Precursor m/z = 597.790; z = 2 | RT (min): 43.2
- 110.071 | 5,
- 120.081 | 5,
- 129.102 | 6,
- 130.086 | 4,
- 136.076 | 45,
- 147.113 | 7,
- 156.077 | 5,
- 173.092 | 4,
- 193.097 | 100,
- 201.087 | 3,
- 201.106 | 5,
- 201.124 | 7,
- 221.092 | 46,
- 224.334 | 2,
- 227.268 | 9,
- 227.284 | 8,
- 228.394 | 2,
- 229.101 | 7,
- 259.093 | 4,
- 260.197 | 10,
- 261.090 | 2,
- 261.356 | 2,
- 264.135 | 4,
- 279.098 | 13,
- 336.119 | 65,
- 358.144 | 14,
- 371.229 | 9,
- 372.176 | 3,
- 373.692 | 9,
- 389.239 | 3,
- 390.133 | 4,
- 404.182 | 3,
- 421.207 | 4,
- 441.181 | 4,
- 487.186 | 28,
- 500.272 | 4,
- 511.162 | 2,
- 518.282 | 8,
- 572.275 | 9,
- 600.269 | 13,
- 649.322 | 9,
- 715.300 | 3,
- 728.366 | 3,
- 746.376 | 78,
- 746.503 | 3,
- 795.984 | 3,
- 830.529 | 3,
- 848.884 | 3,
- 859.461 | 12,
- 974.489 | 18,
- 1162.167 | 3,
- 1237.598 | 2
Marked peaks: y1-H2O (129.10), y1-NH3 (130.09), imm(Y) (136.08), y1 (147.11), a2 (193.10), internal PM-CO (201.11), b2 (221.09), internal PM (229.10), internal EE (259.09), y2 (260.20), internal ME (261.09), internal YD (279.10), b3 (336.12), internal PME (358.14), y3-H2O (371.23), internal EEL (372.18), y6++ (373.69), y3 (389.24), internal MEE (390.13), internal PMEE (487.19), y4-H2O (500.27), y4 (518.28), internal PMEEL (600.27), y5 (649.32), y6-H2O (728.37), y6 (746.38), y7 (859.46), y8 (974.49)
Top hit: GYDLPMEELK (high)
PTMs: none
Chemical formula: C53H83N11O18S
Explained intensity: 85%
Bonds covered: 8 of 9
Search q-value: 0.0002
Observed mass: 1193.565 Da
Peptide ends: one end was not made by the enzyme

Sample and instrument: Protease used: trypsin. How were the ions fragmented? By HCD.